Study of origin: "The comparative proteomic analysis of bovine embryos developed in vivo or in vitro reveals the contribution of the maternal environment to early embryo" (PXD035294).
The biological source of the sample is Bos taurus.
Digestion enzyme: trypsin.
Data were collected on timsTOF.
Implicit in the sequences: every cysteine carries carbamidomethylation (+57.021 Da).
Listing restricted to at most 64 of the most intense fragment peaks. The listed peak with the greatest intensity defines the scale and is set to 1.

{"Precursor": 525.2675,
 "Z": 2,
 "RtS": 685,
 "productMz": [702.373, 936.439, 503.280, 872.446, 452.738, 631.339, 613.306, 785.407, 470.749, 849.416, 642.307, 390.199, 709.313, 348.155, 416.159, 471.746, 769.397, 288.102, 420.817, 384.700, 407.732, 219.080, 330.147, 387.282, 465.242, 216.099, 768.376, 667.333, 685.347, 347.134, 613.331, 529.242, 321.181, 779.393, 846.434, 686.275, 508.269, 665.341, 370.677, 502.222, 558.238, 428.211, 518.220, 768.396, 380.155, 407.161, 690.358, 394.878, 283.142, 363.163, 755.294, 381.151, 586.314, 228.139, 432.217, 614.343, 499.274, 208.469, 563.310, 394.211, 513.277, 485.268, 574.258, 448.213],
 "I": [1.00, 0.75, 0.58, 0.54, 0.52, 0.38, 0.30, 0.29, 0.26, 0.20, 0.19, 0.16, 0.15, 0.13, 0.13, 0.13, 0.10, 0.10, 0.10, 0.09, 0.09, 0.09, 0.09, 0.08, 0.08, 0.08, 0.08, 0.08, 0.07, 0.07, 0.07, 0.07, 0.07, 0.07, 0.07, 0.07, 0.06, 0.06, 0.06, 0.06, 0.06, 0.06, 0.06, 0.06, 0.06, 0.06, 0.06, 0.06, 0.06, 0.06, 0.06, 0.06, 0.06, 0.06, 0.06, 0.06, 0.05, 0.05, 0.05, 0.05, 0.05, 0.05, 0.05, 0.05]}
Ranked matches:
* ISM[+15.9949]AQLNEK (prob. 99%)
Modifications: oxidation on M3 | Elemental formula: C43H76N12O16S | Precursor error: -1.8 ppm | Backbone bonds with an ion: 6 of 8 | From protein: ATP-dependent RNA helicase A (DHX9, Q28141) | Protein positions: 619-627 | Taxon: Bos taurus | Observed mass: 1048.520 Da | Residues whose order the peaks leave open: N7-K9
Ion assignments: 330.147 (b3-18); 347.134 (int(M[+15.9949]AQ)); 348.155 (b3); 390.199 (y3); 485.268 (y4-18); 503.280 (y4); 529.242 (b5-18); 613.331 (y5-18); 631.339 (y5); 685.347 (y6-17); 702.373 (y6); 785.407 (y7-64); 849.416 (y7); 872.446 (y8-64); 936.439 (y8)